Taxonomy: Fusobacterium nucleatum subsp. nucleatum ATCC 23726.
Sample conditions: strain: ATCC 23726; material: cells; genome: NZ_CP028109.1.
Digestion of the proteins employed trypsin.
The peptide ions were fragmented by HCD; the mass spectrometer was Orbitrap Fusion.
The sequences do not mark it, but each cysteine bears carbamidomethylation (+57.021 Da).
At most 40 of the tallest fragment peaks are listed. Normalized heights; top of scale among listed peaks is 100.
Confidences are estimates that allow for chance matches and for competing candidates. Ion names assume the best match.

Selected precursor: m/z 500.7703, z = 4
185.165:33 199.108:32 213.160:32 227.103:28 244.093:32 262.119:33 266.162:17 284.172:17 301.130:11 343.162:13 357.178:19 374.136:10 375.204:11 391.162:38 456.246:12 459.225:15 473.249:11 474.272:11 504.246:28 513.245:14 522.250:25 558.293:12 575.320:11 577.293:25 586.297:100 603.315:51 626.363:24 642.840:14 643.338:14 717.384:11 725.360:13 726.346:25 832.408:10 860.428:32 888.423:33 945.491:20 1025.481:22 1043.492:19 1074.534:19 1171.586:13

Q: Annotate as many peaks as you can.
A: y2 (284.172), y5 (717.384), y6 (832.408), y7 (945.491), y7^2 (473.249), y8 (1074.534), y9 (1171.586), y9^2 (586.297), y10^2 (642.840), b2 (213.160), b4 (474.272), b5 (603.315), y2-H2O (266.162), y9-H2O^2 (577.293), a2 (185.165), a5 (575.320), int PE-CO (199.108), int PE (227.103), int NE (244.093), int FN (262.119), int YH (301.130), int NEI (357.178), int LFN (375.204), int FNE (391.162), int LFNE (504.246), int PEIDRN (725.360), y10^2+i (643.338)

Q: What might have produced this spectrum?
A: VLFNEILPEIDRNYHK
Conf.: 99%
Could also be: -